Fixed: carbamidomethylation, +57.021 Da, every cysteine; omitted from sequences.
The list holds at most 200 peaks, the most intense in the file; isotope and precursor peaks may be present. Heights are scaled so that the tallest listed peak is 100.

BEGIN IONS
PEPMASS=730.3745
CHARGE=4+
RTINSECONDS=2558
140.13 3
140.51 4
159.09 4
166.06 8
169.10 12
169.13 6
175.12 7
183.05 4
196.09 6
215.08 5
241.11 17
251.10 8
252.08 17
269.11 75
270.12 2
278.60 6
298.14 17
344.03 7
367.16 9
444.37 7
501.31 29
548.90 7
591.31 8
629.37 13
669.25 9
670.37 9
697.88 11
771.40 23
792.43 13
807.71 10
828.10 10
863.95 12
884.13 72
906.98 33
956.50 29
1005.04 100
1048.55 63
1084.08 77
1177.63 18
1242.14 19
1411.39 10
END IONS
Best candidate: MHPAESVASPVSHRLPGLMEYQGVGLR 90%
Modified residues: none; Formula: C127H204N38O37S2; Intensity explained: 72%; Cleavages seen: 11 of 26; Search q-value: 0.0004
Interpreted peaks: 169.10 [int PA], 175.12 [y1], 241.11 [a2], 269.11 [b2], 298.14 [int PAE], 501.31 [y5], 629.37 [y6], 670.37 [y18+++], 792.43 [y7], 828.10 [y23+++], 884.13 [y25+++], 906.98 [y16++], 956.50 [y17++], 1005.04 [y18++], 1048.55 [y19++], 1084.08 [y20++]

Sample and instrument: Sampled organism(s): Arabidopsis thaliana. The proteins were cleaved with trypsin.